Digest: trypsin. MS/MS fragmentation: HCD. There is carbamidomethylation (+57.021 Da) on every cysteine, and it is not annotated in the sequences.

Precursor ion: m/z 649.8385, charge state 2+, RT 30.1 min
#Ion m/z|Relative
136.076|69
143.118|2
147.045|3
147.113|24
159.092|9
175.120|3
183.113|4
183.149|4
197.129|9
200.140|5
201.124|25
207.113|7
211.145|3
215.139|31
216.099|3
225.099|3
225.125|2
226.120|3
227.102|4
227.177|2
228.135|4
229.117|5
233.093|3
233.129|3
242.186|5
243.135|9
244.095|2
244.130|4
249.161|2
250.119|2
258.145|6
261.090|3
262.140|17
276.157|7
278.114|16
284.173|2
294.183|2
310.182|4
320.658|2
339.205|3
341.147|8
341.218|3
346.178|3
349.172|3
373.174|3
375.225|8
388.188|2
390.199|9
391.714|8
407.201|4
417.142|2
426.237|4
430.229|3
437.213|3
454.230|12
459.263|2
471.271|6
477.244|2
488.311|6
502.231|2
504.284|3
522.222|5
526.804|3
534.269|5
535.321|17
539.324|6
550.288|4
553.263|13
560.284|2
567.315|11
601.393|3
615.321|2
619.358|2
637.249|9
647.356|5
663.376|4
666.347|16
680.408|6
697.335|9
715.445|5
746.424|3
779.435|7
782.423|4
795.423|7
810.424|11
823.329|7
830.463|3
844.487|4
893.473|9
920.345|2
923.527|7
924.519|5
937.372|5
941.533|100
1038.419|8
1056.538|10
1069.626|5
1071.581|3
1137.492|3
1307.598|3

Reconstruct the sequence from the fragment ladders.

Precursor m/z 649.8385, charge 2+, neutral mass 1297.662 Da.

Here is the y series, read from the C-terminus and starting from water plus a proton (19.018):
y1 147.113: +128.095 = K
y2 276.157: +129.044 = E
y3 390.199: +114.042 = N
y4 553.263: +163.064 = Y
y5 666.347: +113.084 = L/I
y6 779.435: +113.088 = L/I
y7 893.473: +114.038 = N
y8 1056.538: +163.065 = Y
Delta mass, final y ion to intact peptide (MH+): 242.13 = a gap that could be E + L/I, or K + N

These steps get as far as [242.13 Da]YNLLYNEK, leaving the gaps open. Each L may be isoleucine.

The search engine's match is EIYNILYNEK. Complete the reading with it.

The gap of 242.13 is EI, calculated 242.127.
The peptide's calculated mass is 1297.655 Da.

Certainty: 0.99
Identified fragments: immonium Y = 136.08 | a2 = 215.14 | y1 = 147.11 | y5 = 666.35 | y4 = 553.26 | y8 = 1056.54 | b2 = 243.14 | y3 = 390.20 | y7 = 893.47 | y6 = 779.44 | y2 = 276.16 | y2-H2O = 258.15 | y3-NH3 = 373.17 | internal-NIL = 341.22 | internal-IYNI = 504.28 | b5-H2O = 615.32 | b3-H2O = 388.19 | b4-H2O = 502.23 | b2-H2O = 225.13
Apparently also in the isolation window: DLKPENILLDK/2 at m/z 649.37, with b2 = 229.12 | y2 = 262.14 | y3 = 375.23 | y4 = 488.31 | y5 = 601.39 | b8 = 923.53 | y8 = 941.53 | y9 = 1069.63